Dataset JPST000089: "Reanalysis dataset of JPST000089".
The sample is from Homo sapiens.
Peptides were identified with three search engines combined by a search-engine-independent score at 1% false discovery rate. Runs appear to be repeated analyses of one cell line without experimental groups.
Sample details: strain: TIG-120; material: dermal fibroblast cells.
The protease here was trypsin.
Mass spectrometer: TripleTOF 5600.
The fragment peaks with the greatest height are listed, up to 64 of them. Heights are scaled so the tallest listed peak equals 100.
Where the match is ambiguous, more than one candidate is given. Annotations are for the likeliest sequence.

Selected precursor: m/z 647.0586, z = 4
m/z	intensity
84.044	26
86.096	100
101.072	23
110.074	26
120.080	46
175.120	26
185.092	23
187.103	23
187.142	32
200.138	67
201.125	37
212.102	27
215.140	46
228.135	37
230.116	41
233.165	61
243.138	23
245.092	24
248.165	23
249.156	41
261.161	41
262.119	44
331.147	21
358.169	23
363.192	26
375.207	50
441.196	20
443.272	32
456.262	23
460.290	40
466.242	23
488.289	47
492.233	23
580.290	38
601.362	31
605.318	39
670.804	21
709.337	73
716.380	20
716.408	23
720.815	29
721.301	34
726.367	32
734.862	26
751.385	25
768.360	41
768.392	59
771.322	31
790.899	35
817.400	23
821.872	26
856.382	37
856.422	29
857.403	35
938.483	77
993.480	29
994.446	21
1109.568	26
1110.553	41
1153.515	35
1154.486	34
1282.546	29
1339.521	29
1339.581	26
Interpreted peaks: {"175.120": "y1", "466.242": "y3", "580.290": "y4", "709.337": "y5", "856.382": "y6", "993.480": "y7", "1153.515": "y8", "1282.546": "y9", "1339.581": "y10", "720.815": "y11++", "771.322": "y12++", "261.161": "b2", "375.207": "b3", "488.289": "b4", "601.362": "b5", "716.408": "b6", "856.422": "b15-H2O++", "994.446": "b17-H2O++", "233.165": "a2", "84.044": "imm. E-H2O", "86.096": "imm. L/I", "101.072": "imm. Q", "110.074": "imm. H", "120.080": "imm. F"}
Best hit: LFNILDVQTTTGEC[+57.0215]HFENYQR
Probability: 0.99
Could also be: -
Theoretical neutral mass: 2584.2016 Da | Mass error: +1.4 ppm | Cleavages seen: 16 of 20 | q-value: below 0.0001 | Protein: Integrin alpha-4 (ITGA4, P13612) | Residues: 839-859 | Species: Homo sapiens | Observed mass: 2584.205 Da | Stretches of unproven order: L1-F2, V7-T9, Y19-Q20